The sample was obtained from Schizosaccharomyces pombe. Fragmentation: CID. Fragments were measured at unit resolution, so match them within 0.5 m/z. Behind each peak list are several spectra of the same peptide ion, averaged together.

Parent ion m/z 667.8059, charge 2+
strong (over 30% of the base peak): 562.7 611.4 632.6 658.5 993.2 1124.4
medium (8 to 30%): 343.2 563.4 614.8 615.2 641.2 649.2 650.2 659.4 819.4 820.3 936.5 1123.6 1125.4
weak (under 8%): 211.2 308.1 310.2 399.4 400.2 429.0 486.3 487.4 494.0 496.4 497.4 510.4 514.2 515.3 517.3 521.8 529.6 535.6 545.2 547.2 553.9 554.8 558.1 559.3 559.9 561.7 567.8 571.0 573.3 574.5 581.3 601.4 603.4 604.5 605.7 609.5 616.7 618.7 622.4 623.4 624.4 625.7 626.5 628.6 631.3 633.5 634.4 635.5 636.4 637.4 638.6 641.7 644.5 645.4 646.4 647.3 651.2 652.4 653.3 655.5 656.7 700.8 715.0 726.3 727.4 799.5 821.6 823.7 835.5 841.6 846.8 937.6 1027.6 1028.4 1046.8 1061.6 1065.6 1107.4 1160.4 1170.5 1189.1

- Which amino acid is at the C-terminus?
  R, arginine.

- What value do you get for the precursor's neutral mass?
  1333.597 Da. Working: subtract the proton mass 1.00728 from the m/z, then multiply by 2.

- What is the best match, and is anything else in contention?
  LPPGEDC[+57.0215]EYVR (0.98)

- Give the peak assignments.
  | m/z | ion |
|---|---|
| 211.2 | b2 |
| 308.1 | b3 |
| 562.7 | y9²⁺ |
| 611.4 | y10²⁺ |
| 658.5 | parent-H2O²⁺ |
| 726.3 | y5 |
| 727.4 | y5+i |
| 1107.4 | y9-NH3 |
| 1124.4 | y9 |
| 1125.4 | y9+i |
| 1160.4 | b10 |

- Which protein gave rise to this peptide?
  Transcription initiation factor TFIID subunit 7 (taf7, O13701), residues 80 to 90.

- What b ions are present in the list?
  b2, b3 and b10.

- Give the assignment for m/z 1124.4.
  What appears at m/z 1124.4 is y9, namely the last 9 residues (PGEDCEYVR), charge 1+.

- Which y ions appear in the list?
  y5, y9 and y10.